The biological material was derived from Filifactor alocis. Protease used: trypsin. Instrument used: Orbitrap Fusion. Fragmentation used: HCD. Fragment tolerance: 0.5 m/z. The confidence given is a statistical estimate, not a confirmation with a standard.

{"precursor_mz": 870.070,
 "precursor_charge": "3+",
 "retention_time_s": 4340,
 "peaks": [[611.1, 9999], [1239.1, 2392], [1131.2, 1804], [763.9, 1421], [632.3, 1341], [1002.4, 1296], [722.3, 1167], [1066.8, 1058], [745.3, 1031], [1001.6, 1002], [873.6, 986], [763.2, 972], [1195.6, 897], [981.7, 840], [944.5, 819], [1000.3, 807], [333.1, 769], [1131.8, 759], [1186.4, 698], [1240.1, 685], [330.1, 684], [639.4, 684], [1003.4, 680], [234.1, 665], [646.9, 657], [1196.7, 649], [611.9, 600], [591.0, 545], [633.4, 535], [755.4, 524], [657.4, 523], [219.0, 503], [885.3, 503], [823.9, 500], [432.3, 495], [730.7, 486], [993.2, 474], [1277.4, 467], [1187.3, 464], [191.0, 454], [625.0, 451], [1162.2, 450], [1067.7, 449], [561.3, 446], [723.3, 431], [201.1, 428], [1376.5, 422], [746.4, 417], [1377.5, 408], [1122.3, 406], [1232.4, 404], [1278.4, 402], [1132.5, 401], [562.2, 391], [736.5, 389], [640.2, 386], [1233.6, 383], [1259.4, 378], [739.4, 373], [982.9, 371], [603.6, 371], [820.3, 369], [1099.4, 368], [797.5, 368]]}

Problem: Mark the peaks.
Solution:
191.0  a2
201.1  b2-H2O
219.0  b2
234.1  y2
330.1  b3-H2O
333.1  y3
432.3  y4
561.3  y5
632.3  y6
633.4  y6 M+1
639.4  b11 2+
722.3  y13-NH3 2+ or y13-H2O 2+
739.4  b13 2+
745.3  y7
746.4  y7 M+1
873.6  y8 or y15 2+
944.5  y17 2+
1002.4  y9
1003.4  y9 M+1
1066.8  y19 2+
1131.2  y20 2+
1195.6  y21 2+
1232.4  y11
1233.6  y11 M+1
1239.1  y22 2+
1259.4  b11-H2O
1277.4  b11
1278.4  b11 M+1
1376.5  b12
1377.5  b12 M+1

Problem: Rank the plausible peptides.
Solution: MSEEEDAAREEVTEEQIAEVVSK (confidence 99%)

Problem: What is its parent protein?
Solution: Chaperone protein ClpB (clpB, D6GPV1), residues 520 to 542.

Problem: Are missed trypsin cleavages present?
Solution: 1 altogether: after R9.

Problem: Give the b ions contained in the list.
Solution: b2, b11, b12 and b13.